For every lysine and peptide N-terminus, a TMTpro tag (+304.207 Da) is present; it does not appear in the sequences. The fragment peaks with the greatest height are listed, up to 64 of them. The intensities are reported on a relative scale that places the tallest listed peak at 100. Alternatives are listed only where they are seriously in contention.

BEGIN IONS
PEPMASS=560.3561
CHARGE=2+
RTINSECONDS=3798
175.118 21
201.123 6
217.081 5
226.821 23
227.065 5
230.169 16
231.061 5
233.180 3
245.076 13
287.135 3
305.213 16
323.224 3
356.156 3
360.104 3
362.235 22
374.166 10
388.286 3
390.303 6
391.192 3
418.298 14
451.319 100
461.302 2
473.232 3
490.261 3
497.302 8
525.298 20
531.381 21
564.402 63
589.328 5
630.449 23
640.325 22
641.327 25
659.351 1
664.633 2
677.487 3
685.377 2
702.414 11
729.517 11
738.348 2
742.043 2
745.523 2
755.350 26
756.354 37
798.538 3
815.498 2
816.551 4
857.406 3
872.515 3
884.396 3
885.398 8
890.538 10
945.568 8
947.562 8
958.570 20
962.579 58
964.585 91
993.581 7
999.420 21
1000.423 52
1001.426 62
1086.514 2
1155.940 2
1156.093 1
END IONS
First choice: LLVVSER
Assignment confidence: very likely, 90%
Could also be: none
Formula: C44[13C]7H91N11[15N]2O14 | Theoretical neutral mass: 1118.6984 Da | Precursor mass error: -0.7 ppm | Backbone bonds with an ion: 6 of 6 | Precursor neutral mass: 1118.698 Da | Order taken from the database: none
Fragment annotation:
630.449,b(3)
175.118,y(1)
531.381,b(2)
305.213,tag ion
418.298,b(1)
729.517,b(4)
702.414,y(6)
374.166,y(3)-NH3
390.303,a(1)
589.328,y(5)
816.551,b(5)
473.232,y(4)-NH3
490.261,y(4)
287.135,y(2)-NH3
391.192,y(3)
798.538,b(5)-H2O
Likely also present: GYDDEDILK, charge 3, m/z 559.31; its peaks: y(1) 451.319, b(2) 525.298, y(2) 564.402, b(3) 640.325, y(3) 677.487, b(4) 755.350, b(5) 884.396, b(6) 999.420

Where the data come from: enzyme=trypsin. Acquisition instrument: Orbitrap Fusion Lumos.